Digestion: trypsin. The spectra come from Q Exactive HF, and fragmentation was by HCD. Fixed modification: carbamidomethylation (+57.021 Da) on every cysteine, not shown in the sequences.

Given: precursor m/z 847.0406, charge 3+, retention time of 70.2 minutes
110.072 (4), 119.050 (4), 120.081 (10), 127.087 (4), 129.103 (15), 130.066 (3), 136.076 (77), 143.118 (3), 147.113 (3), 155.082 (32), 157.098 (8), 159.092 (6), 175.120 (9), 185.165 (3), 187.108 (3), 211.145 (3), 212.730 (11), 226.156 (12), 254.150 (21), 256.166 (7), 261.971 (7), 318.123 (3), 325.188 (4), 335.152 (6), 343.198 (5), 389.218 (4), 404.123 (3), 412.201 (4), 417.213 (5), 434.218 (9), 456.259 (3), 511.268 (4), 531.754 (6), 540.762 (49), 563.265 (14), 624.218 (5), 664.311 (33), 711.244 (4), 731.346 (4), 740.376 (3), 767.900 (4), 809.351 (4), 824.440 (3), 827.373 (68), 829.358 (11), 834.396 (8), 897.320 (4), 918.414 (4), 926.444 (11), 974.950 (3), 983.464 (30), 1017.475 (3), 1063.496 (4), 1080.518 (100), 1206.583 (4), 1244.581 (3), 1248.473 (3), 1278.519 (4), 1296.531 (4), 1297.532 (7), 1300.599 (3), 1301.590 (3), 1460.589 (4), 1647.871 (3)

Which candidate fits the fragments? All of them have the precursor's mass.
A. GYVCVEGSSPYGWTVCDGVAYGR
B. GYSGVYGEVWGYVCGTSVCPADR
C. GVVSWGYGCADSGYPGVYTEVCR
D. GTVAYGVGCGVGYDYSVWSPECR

Best fit: C

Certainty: 99%
Identified fragments:
  127.087 int. PG-CO
  129.103 a2
  136.076 immonium Y
  155.082 int. PG
  157.098 b2
  159.092 immonium W
  175.120 y1
  187.108 int. VS
  254.150 int. PGV
  256.166 b3
  318.123 y2-NH3
  325.188 b4-H2O
  335.152 y2
  343.198 b4
  404.123 int. GCAD
  417.213 int. YPGV
  434.218 y3
  511.268 b5-H2O
  531.754 y9-H2O^2+
  540.762 y9^2+
  563.265 y4
  664.311 y5
  731.346 b7-H2O
  827.373 y6
  926.444 y7
  983.464 y8
  1063.496 y9-NH3
  1080.518 y9
  1278.519 b13-H2O
  1296.531 b13
  1297.532 b13 iso1
  1300.599 y11